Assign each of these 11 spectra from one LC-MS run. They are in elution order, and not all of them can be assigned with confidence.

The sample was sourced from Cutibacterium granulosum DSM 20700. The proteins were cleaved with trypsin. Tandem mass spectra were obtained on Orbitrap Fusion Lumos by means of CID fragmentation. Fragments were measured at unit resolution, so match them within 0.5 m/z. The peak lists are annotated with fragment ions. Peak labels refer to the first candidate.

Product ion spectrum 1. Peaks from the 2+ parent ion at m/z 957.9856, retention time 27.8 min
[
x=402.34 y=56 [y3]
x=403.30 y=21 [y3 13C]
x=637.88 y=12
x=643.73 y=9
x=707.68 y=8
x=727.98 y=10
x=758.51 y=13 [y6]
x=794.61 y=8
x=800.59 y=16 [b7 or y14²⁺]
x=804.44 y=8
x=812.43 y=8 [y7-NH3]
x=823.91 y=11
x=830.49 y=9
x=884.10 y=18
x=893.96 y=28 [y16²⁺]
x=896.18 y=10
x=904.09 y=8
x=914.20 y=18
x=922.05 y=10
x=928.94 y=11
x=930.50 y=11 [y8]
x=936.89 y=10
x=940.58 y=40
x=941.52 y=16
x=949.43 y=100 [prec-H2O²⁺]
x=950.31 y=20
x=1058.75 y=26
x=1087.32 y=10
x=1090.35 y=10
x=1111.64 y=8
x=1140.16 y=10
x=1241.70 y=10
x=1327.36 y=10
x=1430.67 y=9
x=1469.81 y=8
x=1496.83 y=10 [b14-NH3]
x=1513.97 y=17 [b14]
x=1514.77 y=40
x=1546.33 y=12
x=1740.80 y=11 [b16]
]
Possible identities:
  EADRVTQNATAQIDVQR | confident
Modified residues: none
Protein match: ATP synthase subunit b (atpF, U1FFH3)

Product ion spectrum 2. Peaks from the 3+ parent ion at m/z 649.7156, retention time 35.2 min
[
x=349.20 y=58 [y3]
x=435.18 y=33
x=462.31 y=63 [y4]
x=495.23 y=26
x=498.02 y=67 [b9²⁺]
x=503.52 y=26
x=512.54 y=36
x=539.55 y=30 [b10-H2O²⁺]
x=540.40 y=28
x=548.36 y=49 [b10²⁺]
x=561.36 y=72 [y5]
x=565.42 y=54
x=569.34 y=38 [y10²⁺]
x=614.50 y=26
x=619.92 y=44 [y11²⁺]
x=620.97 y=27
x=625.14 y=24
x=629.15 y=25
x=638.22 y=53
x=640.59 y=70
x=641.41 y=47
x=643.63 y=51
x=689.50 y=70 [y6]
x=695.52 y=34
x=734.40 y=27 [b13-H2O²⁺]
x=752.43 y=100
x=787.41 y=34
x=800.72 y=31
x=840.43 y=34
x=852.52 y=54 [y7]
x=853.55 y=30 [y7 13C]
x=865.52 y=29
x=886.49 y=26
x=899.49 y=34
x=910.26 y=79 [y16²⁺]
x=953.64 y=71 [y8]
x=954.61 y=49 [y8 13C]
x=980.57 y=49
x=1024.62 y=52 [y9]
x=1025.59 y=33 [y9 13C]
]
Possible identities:
  KEVRPVTIATYQVITTK | confident
Modified residues: none

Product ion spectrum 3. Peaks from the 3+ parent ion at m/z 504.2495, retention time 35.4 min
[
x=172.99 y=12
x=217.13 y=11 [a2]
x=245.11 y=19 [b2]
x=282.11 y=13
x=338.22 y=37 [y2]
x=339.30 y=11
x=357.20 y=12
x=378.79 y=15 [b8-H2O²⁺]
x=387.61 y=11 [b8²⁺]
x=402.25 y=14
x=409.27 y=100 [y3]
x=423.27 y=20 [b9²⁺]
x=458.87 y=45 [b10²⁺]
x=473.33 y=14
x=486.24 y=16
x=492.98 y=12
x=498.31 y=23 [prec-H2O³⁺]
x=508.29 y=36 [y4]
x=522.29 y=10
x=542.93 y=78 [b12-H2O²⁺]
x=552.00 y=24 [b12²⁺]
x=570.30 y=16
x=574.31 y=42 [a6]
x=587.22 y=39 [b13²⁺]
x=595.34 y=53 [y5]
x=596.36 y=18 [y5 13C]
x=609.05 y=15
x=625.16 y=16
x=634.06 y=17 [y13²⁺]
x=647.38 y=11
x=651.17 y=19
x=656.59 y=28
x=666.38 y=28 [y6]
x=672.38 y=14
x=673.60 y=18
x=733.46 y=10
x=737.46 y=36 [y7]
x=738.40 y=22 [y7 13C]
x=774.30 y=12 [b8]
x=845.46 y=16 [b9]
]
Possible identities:
  MIADGNTAAASVAYR | confident
Modified residues: none

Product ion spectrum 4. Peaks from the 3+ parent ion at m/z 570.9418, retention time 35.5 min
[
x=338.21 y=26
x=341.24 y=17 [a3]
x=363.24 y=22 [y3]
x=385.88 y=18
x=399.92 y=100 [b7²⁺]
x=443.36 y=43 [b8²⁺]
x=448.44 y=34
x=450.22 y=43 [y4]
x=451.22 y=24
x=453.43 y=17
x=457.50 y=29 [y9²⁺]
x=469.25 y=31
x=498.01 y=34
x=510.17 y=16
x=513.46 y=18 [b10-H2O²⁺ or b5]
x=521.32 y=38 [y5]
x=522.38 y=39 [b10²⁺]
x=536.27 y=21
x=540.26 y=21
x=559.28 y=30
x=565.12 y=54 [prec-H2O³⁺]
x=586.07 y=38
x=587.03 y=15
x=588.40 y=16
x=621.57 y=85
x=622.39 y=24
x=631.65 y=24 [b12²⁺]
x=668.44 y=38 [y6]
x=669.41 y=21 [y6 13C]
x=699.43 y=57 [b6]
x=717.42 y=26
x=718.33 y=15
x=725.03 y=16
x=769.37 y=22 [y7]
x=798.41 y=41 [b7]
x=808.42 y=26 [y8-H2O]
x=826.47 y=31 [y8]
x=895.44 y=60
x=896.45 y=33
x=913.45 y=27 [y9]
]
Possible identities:
  RPDGSWVSGTFASSEK | confident
Modified residues: none
Protein match: Alpha-1,4-glucan:maltose-1-phosphate maltosyltransferase (glgE, U1GMR6)

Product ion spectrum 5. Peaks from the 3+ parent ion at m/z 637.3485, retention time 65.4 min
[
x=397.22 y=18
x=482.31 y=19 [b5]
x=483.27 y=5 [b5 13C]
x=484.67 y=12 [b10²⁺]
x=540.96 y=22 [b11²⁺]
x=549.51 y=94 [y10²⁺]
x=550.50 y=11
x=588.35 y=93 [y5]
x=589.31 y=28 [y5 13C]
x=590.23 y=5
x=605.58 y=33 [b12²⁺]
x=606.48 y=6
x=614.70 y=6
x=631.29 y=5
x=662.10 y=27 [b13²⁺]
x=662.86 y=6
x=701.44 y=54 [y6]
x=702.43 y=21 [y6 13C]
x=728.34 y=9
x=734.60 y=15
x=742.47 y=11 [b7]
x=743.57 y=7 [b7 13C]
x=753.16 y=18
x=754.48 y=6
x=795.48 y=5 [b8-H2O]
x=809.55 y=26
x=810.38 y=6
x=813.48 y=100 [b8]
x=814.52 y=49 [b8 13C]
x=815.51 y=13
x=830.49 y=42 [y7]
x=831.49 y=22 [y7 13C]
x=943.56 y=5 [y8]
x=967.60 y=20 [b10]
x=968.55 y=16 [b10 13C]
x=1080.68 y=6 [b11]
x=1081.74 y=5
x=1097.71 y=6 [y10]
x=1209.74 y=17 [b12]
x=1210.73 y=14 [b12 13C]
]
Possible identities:
  LPSLAPYAPGLELPNTEK | fairly confident
Modified residues: none

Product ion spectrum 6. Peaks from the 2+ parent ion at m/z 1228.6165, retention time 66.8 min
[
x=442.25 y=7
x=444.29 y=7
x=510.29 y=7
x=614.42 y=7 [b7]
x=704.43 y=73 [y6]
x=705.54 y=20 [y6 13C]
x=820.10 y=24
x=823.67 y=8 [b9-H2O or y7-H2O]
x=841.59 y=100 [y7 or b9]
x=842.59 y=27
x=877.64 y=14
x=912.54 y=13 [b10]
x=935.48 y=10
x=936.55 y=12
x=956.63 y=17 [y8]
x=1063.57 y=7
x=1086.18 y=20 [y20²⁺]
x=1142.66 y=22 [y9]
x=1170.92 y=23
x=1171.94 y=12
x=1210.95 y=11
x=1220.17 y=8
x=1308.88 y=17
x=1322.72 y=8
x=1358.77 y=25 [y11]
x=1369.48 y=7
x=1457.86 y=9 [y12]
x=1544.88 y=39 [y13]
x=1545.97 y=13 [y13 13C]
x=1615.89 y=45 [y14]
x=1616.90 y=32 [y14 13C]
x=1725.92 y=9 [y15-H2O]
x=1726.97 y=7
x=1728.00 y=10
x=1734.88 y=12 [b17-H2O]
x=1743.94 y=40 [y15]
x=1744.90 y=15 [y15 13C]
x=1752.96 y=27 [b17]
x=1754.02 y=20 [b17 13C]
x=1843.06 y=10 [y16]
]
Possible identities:
  IGDVSAAVQASVESWDHPYGIVR | confident
Modified residues: none
Protein match: Methionine aminopeptidase (map, A0A9X5LUK6)

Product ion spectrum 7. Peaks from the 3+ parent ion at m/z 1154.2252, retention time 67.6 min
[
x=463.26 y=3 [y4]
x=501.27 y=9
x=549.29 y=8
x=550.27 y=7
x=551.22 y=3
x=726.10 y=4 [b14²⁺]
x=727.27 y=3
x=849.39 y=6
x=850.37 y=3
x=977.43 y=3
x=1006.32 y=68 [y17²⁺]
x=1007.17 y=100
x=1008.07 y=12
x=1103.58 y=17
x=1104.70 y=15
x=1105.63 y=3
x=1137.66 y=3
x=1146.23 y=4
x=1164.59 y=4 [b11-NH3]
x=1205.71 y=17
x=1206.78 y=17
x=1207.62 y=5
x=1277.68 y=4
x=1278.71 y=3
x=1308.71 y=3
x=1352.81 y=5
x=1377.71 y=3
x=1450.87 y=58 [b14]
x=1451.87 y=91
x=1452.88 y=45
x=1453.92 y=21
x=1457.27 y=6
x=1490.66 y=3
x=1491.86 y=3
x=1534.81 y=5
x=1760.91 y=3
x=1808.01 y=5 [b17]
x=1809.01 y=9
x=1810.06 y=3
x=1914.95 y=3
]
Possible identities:
  TPTLIMHGQSDGLVPPYYDVNWQNAISSNDK | tentative

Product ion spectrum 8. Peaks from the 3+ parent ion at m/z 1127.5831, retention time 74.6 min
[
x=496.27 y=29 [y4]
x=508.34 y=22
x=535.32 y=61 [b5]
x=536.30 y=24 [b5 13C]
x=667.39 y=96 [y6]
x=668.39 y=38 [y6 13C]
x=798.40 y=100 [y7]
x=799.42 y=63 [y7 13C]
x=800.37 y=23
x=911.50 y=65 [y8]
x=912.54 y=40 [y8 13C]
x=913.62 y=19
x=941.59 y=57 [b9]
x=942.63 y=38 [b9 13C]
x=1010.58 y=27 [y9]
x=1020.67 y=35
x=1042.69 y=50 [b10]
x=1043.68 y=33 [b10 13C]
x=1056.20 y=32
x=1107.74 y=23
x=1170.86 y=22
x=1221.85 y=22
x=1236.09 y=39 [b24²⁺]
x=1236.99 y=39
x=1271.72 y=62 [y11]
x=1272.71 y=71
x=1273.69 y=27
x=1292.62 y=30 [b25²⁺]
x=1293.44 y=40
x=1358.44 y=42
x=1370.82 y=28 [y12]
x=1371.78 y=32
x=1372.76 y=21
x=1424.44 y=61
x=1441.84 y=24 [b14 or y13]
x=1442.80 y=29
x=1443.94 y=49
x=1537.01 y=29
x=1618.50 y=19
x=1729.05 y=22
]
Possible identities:
  KDAGYPPLVTPSSQIVGTQAVFNVLMGNGEYK | fairly confident
Modified residues: none
Protein match: Oxaloacetate decarboxylase (H641_04583, U1FCV3)

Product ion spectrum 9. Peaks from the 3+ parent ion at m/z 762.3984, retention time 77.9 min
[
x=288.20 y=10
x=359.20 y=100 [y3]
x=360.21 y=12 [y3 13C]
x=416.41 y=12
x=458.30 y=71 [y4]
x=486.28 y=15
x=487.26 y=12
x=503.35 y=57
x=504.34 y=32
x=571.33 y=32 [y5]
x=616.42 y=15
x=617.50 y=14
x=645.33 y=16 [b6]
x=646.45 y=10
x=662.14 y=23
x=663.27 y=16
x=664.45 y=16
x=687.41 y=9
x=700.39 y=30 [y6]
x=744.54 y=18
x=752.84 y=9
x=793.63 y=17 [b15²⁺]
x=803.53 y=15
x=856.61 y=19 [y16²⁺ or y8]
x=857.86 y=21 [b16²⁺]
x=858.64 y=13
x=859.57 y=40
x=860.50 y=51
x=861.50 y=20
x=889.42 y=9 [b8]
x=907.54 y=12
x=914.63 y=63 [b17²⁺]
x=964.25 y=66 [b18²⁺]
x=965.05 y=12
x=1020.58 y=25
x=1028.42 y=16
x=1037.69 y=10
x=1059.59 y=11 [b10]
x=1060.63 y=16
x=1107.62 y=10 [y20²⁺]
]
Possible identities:
  AYPELADEVAQELGVELVPSR | fairly confident
Modified residues: none
Protein match: Ribose-phosphate pyrophosphokinase (prs, U1F756)

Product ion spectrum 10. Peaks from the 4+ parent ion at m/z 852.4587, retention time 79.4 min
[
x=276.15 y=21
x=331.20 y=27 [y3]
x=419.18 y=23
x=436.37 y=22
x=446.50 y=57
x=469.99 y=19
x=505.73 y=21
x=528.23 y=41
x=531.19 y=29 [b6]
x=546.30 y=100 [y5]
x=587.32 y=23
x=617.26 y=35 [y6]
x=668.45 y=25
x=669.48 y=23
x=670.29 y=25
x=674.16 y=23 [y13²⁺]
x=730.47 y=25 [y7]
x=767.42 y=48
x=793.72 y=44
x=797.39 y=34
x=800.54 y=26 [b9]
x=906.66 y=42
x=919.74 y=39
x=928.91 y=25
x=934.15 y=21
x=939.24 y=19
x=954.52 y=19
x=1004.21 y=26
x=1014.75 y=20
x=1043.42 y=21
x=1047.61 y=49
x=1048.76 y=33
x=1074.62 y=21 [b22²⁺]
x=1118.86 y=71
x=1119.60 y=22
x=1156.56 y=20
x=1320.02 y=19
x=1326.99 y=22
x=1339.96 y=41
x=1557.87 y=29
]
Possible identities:
  LAGAFAGIVLVDVPADHVSDLSTALDELASQGVR | tentative

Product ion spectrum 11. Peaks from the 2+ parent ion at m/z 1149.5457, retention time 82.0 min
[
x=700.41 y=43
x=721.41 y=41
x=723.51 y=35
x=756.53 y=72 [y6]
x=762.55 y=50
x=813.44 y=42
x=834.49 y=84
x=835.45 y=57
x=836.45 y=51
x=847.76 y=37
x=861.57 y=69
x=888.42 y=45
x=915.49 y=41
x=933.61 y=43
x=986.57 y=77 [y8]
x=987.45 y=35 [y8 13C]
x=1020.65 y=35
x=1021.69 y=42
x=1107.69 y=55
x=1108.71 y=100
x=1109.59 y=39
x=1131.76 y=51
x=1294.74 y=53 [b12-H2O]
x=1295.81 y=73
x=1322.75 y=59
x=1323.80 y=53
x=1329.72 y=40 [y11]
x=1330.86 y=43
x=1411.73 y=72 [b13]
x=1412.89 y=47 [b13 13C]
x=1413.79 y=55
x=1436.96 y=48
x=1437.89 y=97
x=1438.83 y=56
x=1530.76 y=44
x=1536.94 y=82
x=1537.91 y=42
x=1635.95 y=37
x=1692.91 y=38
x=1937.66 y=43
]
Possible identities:
  (pyro)-QAFNPDLSIETIVMTMYDAR | fairly confident
Modified residues: cyclisation to pyroglutamate on the N-terminus
Protein match: Chromosome partitioning protein ParA (H641_03083, U1GKU6)